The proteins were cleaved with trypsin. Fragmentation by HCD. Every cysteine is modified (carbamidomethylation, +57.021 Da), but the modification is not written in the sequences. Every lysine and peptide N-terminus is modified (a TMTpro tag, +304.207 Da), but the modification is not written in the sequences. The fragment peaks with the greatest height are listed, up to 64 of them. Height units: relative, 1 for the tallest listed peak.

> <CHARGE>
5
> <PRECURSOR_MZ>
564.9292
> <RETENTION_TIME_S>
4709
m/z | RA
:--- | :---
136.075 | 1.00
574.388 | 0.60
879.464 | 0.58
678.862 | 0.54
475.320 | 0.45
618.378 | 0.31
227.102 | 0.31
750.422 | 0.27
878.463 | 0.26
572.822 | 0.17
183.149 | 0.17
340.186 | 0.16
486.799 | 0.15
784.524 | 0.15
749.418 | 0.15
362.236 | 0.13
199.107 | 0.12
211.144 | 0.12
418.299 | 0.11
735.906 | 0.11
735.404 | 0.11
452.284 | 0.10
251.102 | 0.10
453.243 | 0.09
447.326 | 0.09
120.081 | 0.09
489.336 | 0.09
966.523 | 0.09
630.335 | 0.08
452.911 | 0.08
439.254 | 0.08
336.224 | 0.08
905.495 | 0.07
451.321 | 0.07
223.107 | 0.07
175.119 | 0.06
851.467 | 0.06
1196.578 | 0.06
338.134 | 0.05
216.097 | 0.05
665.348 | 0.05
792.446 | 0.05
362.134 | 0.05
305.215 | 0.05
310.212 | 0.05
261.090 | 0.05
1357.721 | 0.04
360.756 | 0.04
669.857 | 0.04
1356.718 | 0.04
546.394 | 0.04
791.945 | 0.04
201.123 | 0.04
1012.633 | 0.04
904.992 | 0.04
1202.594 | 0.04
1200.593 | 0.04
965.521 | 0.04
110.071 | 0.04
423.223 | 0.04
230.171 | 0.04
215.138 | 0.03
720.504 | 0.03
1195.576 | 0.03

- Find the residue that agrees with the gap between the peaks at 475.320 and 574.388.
  Gap 99.068: valine (V), residue mass 99.068.

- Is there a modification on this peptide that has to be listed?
  None.

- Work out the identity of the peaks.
  175.119 = y1, 720.504 = y3, 360.756 = y3^2, 486.799 = y5^2, 572.822 = y7^2, 630.335 = y8^2, 1356.718 = y9, 678.862 = y9^2, 452.911 = y9^3, 735.404 = y10^2, 791.945 = y11^2, 904.992 = y13^2, 362.236 = b1, 475.320 = b2, 574.388 = b3, 784.524 = b5, 1012.633 = b7, 669.857 = y9-18^2, 447.326 = a2, 546.394 = a3, 310.212 = internal IVP, 340.186 = internal PEI, 439.254 = internal PIVE, 665.348 = internal PIVEPE, 110.071 = imm H, 305.215 = intact tag, 453.243 = y9^3 M+1, 735.906 = y10^2 M+1, 792.446 = y11^2 M+1, 905.495 = y13^2 M+1, 1357.721 = y9 M+1

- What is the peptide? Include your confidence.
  {"GIVPIVEPEILPDGDHDLKR": "near certain"}

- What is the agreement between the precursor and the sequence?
  The computed m/z is 564.9281; the error is therefore +1.9 ppm.

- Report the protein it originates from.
  Fructose-bisphosphate aldolase C (ALDOC, P09972), residues 182 to 201; the same sequence is also encoded elsewhere (other genes: 1).